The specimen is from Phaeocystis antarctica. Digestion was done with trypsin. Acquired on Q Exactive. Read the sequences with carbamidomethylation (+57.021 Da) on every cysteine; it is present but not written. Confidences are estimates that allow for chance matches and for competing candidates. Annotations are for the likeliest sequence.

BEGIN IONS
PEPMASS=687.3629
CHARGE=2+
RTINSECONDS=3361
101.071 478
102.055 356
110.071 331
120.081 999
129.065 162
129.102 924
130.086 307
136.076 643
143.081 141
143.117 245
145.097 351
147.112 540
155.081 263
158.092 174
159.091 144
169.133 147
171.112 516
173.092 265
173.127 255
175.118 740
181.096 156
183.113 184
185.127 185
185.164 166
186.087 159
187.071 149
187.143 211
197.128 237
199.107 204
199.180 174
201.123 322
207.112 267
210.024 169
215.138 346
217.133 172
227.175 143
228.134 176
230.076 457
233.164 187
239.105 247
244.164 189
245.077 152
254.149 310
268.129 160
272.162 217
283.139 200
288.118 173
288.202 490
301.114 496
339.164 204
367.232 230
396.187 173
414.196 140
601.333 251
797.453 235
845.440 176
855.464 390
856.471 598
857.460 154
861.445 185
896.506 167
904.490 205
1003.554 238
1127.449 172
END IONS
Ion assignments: 175.12 [y1 +R], 288.20 [y2 +I], 601.33 [y5 +PES], 861.45 [y7 +IM[Oxidation]], 230.08 [b2 +DN], 301.11 [b3 +A], 414.20 [b4 +L], 158.09 [y1-NH3], 797.45 [y7-CH4SO], 396.19 [b4-H2O], 102.06 [immonium E]
Plausible peptides:
1. DNALVIM[Oxidation]PESIR (strong)
Error: +6.7 ppm
Cleavages seen: 7 of 11
Protein's organism: Phaeocystis antarctica